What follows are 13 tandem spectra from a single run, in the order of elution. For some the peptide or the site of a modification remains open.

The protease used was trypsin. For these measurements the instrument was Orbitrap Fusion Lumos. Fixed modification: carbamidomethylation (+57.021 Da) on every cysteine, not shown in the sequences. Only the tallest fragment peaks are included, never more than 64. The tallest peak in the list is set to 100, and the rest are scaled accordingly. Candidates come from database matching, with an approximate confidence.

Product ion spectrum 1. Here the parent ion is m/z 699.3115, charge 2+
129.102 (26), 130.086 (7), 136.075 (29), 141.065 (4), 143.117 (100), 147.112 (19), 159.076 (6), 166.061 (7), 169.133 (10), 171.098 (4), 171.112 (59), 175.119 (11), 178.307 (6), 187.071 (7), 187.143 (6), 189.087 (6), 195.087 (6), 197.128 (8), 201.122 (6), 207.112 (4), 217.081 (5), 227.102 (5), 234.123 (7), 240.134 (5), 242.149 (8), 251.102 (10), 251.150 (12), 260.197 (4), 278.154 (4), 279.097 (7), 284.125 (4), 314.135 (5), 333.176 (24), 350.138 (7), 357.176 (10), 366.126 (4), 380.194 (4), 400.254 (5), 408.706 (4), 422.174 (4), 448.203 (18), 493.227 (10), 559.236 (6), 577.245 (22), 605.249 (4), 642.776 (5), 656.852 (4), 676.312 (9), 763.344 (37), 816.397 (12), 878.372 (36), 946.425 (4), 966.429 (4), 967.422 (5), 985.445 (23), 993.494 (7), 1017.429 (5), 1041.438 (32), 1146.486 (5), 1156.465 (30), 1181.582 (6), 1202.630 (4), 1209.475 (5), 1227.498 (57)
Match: AVADYN(deam)SVEDGEK (prob. 99%)
Ions assigned:
mz,ion
129.102,y1-H2O
130.086,y1-NH3
136.075,imm Y
143.117,a2
147.112,y1
159.076,int AD-CO
171.112,b2
187.071,int AD
242.149,b3
251.102,int DY-CO
279.097,int DY
333.176,y3
357.176,b4
366.126,int YN(deam)S
448.203,y4
559.236,y5-H2O
577.245,y5
605.249,y11-H2O 2+
676.312,y6
763.344,y7
878.372,y8
1041.438,y9
1156.465,y10
1227.498,y11

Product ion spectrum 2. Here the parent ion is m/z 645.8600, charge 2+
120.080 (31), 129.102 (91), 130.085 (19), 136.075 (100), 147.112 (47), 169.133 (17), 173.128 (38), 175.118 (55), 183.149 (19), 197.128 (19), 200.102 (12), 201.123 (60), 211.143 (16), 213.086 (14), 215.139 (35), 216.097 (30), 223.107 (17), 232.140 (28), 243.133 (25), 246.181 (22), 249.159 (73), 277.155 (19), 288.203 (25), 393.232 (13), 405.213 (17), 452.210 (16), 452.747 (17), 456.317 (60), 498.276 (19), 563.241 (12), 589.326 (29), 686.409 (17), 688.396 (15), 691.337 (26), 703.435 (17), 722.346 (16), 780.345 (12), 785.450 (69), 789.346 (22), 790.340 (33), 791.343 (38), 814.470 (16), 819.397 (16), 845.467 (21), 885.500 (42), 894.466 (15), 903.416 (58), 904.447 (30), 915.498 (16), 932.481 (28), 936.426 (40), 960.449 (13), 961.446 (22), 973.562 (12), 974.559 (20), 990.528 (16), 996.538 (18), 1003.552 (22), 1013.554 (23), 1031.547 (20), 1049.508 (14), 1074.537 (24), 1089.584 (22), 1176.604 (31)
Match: YLQAQTEPIVK selected as M+1 (prob. 99%)
Ions assigned:
mz,ion
129.102,y1-H2O
130.085,y1-NH3
136.075,imm Y
147.112,y1
246.181,y2
249.159,a2
277.155,b2
405.213,b3
456.317,y4
498.276,y9-H2O 2+
686.409,y6
814.470,y7
885.500,y8
996.538,y9-NH3
1013.554,y9

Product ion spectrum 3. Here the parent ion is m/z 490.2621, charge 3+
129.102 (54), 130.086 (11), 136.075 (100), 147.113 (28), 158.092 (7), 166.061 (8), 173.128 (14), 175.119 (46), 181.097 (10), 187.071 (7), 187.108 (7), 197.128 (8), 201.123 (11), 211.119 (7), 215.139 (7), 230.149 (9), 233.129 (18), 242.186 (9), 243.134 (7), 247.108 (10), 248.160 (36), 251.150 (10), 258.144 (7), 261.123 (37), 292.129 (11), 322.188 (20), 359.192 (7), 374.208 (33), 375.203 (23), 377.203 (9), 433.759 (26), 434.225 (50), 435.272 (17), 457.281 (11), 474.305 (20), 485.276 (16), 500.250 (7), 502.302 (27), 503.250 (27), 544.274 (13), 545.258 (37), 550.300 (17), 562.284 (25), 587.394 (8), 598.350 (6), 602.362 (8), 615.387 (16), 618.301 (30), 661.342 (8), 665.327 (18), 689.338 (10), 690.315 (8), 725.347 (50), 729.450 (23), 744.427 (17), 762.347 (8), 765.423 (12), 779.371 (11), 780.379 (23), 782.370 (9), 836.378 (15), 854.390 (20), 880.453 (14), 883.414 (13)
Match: KLPYIEYQGETK (prob. 99%)
Ions assigned:
mz,ion
129.102,y1-H2O
130.086,y1-NH3
136.075,imm Y
147.113,y1
187.071,int GE
215.139,int IE-CO
230.149,y2-H2O
233.129,int PY-CO
242.186,b2
243.134,int IE
248.160,y2
261.123,int PY
292.129,int YQ
359.192,y3-H2O
374.208,int LPY
377.203,y3
434.225,y4
474.305,a4
485.276,b4-NH3
502.302,b4
503.250,int PYIE
544.274,y5-H2O
545.258,y5-NH3
562.284,y5
587.394,a5
615.387,b5
725.347,y6
744.427,b6
836.378,y7-H2O
854.390,y7

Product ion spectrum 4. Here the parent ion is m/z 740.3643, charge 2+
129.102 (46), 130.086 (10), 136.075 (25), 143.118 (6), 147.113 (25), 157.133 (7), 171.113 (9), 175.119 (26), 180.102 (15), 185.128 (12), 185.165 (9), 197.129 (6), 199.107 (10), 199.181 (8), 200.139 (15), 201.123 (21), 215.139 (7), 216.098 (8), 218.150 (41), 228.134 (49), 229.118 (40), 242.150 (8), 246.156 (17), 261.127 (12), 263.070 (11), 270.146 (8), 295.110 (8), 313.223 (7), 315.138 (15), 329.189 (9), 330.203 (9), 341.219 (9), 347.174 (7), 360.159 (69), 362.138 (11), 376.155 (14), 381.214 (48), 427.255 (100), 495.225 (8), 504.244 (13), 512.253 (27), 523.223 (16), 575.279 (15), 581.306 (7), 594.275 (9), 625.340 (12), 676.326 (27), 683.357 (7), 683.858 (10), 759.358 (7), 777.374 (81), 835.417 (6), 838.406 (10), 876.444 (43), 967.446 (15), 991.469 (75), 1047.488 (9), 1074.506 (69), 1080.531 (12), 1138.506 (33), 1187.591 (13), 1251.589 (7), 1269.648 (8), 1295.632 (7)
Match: GGIIM(ox)DVTTAEEAR selected as M+1 (prob. 99%)
Ions assigned:
mz,ion
175.119,y1
200.139,a3
228.134,b3
246.156,y2
313.223,a4
341.219,b4
362.138,int M(ox)DV
376.155,int IM(ox)D
504.244,y4
575.279,y5
676.326,y6
759.358,y7-H2O
777.374,y7
876.444,y8
991.469,y9
1074.506,y10-CH4SO
1138.506,y10
1187.591,y11-CH4SO
1251.589,y11

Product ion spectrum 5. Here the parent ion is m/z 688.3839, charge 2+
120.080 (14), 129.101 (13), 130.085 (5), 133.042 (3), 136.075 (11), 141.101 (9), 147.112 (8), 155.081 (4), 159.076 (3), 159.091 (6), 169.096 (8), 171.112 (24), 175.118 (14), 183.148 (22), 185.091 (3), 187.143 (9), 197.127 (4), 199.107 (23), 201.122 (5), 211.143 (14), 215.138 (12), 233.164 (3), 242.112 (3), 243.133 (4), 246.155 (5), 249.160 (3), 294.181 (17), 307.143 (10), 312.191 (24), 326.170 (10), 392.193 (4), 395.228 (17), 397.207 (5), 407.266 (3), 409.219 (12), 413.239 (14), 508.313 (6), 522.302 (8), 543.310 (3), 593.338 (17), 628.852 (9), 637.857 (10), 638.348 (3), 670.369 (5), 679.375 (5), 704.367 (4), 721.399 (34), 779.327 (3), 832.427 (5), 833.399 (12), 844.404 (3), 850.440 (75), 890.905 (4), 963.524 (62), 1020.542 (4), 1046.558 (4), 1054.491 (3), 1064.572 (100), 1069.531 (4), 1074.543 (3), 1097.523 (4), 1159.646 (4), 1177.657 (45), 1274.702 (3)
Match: not identified

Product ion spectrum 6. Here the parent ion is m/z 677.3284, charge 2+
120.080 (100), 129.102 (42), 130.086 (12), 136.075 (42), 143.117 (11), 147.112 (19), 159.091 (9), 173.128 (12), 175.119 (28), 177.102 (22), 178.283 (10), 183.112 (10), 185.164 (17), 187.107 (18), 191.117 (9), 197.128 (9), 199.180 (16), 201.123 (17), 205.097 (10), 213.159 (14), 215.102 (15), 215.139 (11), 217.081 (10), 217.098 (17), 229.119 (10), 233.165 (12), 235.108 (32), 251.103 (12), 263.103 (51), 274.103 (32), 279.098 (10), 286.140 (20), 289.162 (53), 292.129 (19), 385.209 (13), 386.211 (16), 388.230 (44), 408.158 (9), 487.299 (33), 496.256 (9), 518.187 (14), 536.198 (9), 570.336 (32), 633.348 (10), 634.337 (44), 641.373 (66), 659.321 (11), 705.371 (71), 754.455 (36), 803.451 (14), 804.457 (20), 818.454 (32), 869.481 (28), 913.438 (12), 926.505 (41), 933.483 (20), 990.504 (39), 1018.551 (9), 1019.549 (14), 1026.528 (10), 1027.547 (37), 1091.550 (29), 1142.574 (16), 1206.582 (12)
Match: FDTGN(deam)LAM(ox)VVGGR (prob. 99%)
Ions assigned:
mz,ion
120.080,imm F
175.119,y1
201.123,int N(deam)L-CO
217.081,int DT
229.119,int N(deam)L
235.108,a2
263.103,b2
274.103,int DTG
286.140,int GN(deam)L
289.162,y3
388.230,y4
487.299,y5
518.187,b5-H2O
536.198,b5
570.336,y6-CH4SO
634.337,y6
641.373,y7-CH4SO
705.371,y7
754.455,y8-CH4SO
818.454,y8
869.481,y9-CH4SO
926.505,y10-CH4SO
933.483,y9
990.504,y10
1027.547,y11-CH4SO
1091.550,y11
1142.574,y12-CH4SO
1206.582,y12

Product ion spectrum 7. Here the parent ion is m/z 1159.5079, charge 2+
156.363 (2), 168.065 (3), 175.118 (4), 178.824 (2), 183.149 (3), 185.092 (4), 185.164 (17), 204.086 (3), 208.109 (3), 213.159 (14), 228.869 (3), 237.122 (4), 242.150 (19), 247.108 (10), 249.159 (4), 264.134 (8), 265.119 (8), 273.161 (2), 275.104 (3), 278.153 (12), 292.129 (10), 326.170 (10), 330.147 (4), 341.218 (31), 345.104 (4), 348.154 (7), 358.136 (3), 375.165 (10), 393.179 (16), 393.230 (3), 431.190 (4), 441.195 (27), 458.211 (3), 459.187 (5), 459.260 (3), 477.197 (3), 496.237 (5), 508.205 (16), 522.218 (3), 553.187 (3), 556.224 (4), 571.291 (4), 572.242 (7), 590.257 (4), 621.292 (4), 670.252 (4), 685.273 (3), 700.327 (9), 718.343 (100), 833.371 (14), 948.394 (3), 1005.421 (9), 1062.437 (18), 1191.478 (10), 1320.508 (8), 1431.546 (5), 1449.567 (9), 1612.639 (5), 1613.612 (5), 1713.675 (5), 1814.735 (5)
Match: VLQYTTYEEEGGDDPLN(deam)DMK (prob. 99%)
Ions assigned:
mz,ion
185.164,a2
213.159,b2
237.122,int YT-CO
242.150,int LQ
247.108,int YT-H2O
264.134,int QY-CO
265.119,int YT
278.153,y2
292.129,int QY
326.170,int DPL
341.218,b3
345.104,int GGDD
375.165,y3-H2O
393.179,y3
441.195,int DDPL
508.205,y4
621.292,y5
700.327,y6-H2O
718.343,y6
833.371,y7
948.394,y8
1005.421,y9
1062.437,y10
1191.478,y11
1320.508,y12
1431.546,y13-H2O
1449.567,y13
1612.639,y14
1713.675,y15
1814.735,y16

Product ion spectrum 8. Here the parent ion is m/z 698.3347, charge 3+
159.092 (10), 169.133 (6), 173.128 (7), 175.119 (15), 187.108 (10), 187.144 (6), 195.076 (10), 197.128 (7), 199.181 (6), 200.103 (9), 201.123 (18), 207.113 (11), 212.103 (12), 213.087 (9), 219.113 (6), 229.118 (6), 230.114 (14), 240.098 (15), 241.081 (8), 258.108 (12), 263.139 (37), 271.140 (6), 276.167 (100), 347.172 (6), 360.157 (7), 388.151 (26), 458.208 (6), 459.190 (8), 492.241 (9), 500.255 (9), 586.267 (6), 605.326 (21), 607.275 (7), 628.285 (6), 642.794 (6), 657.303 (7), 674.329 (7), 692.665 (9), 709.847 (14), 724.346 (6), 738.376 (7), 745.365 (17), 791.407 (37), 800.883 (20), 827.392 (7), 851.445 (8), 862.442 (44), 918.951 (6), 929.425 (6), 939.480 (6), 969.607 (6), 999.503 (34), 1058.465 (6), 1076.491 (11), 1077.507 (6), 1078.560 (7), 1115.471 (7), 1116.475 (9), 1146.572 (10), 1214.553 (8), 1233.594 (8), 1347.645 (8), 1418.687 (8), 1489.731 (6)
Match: none found

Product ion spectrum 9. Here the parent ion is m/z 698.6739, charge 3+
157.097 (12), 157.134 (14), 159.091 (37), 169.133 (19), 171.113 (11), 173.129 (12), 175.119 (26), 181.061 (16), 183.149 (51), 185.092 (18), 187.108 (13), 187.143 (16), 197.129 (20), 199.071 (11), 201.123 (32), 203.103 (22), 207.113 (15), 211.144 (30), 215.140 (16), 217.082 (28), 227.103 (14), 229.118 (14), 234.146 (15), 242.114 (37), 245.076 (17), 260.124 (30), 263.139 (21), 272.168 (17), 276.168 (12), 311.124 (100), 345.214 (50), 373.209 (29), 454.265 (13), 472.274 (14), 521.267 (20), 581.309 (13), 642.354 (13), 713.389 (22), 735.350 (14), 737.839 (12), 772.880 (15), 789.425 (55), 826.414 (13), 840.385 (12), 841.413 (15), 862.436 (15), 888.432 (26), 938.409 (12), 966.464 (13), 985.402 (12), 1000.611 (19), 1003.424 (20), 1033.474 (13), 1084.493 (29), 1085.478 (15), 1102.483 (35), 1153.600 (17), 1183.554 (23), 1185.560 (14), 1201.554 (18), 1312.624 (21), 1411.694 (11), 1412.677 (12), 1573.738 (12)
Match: TTGIVFDSGDGVSHTVPIYE (prob. 90%)
Ions assigned:
mz,ion
185.092,b2-H2O
203.103,b2
242.114,b3-H2O
260.124,b3
311.124,y2
345.214,a4
373.209,b4
454.265,b5-H2O
472.274,b5
521.267,y4
737.839,b15 2+
1573.738,b16

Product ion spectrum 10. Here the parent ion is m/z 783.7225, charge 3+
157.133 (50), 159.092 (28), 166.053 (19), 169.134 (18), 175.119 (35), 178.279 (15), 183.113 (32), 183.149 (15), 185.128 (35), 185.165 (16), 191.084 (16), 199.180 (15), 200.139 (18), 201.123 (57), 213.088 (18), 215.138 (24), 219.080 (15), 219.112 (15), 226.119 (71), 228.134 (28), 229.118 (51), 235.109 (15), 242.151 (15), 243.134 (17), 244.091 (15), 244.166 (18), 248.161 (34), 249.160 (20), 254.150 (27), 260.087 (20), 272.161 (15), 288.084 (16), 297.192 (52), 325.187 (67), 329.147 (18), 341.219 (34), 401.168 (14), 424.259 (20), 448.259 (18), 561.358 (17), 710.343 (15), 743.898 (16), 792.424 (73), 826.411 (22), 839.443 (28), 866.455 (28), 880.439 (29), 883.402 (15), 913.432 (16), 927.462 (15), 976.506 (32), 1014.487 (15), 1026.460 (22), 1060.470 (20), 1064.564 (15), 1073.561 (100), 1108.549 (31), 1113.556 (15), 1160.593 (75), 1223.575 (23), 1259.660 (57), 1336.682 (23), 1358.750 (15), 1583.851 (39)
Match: LDGN(deam)SMFPGAVVSPHYDSLLTK (prob. 85%)
Ions assigned:
mz,ion
201.123,a2
226.119,int PGA
228.134,int GAV
229.118,b2
248.161,y2
260.087,int GN(deam)S
288.084,int DGN(deam)
325.187,int PGAV
401.168,b4
561.358,y5
743.898,y14 2+
792.424,y15 2+
839.443,y7
976.506,y8
1073.561,y9
1160.593,y10
1259.660,y11
1583.851,y15

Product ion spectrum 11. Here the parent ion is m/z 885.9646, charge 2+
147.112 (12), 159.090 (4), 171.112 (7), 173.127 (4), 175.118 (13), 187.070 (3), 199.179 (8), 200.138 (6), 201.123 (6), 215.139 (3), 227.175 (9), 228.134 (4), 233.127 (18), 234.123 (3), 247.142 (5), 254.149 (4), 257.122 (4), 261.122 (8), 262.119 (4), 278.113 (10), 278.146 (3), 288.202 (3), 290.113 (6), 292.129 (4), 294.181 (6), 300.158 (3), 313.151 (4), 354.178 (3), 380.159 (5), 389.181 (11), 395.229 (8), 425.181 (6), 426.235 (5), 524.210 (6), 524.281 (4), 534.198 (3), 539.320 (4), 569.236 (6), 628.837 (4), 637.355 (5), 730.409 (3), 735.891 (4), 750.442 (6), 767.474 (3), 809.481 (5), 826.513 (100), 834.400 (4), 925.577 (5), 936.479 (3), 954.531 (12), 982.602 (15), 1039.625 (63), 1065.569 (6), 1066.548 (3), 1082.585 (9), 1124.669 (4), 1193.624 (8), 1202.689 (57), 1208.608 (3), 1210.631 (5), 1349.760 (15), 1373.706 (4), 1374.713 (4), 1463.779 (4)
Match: GSYNFYGGVPGSALILR (prob. 99%)
Ions assigned:
mz,ion
175.118,y1
199.179,int LI-CO
227.175,int LI
234.123,int NF-CO
254.149,int GVP
262.119,int NF
278.113,int YN
288.202,y2
290.113,b3-H2O
313.151,int PGSA
425.181,int YNF
426.235,int PGSAL
539.320,int PGSALI
569.236,b5
809.481,y8-NH3
826.513,y8
925.577,y9
982.602,y10
1039.625,y11
1202.689,y12
1349.760,y13
1463.779,y14

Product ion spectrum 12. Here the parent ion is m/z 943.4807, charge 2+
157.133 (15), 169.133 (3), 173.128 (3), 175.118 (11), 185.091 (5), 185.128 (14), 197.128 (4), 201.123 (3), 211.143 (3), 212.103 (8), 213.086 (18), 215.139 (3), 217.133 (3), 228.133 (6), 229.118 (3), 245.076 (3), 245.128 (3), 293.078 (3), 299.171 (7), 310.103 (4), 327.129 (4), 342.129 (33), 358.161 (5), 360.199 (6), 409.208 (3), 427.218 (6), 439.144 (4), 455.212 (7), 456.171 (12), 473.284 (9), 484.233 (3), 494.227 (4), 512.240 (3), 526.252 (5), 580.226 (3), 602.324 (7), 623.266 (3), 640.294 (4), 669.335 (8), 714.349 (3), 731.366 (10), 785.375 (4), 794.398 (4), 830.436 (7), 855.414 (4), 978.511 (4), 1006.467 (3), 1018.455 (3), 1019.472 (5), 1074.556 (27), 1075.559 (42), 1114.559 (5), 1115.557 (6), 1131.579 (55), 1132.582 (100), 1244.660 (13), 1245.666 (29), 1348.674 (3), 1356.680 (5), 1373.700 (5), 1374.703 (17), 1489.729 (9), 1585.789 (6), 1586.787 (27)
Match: ALDPNEIGPFVEELADR selected as M+1 (prob. 70%); alternatively ALDPN(deam)EIGPFVEELADR (prob. 20%)
The extra dalton could be deamidation or an isotope peak.
Ions assigned for the leading candidate:
mz,ion
157.133,a2
175.118,y1
185.128,b2
201.123,int LD-CO
212.103,int PN
213.086,int DP
217.133,int PF-CO
229.118,int LD
245.128,int PF
327.129,int DPN
358.161,int VEE
494.227,b5-NH3
623.266,b6-NH3
640.294,b6
714.349,y6-H2O
978.511,y8
1075.559,y9
1114.559,y10-H2O
1115.557,y10-NH3
1132.582,y10
1245.666,y11
1356.680,y12-H2O
1374.703,y12
1585.789,y14
1586.787,y14 isotope

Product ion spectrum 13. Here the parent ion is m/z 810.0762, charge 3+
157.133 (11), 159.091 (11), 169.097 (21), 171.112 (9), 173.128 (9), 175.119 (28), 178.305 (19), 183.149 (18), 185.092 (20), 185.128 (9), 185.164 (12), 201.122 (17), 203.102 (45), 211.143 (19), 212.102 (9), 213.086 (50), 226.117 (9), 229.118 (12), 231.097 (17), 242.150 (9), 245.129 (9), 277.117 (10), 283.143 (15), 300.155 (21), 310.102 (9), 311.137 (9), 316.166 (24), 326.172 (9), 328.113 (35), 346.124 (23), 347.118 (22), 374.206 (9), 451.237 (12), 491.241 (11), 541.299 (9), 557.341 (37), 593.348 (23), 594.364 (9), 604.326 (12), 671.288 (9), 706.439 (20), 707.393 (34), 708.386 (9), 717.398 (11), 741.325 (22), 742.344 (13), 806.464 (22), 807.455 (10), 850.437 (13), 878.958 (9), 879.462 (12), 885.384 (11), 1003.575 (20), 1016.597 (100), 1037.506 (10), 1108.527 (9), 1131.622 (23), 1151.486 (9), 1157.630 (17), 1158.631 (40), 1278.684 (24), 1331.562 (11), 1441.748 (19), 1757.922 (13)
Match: TEDPDLPAFYFDPLVNPIAHR selected as M+1 (prob. 99%)
Ions assigned:
mz,ion
175.119,y1
203.102,a2
213.086,b2-H2O
231.097,b2
316.166,int PAF
326.172,int PDL
328.113,b3-H2O
346.124,b3
593.348,y5
671.288,b6
707.393,y6
741.325,int PAFYFD
806.464,y7
878.958,y15 2+
879.462,y15 2+ isotope
1016.597,y9
1131.622,y10
1278.684,y11
1441.748,y12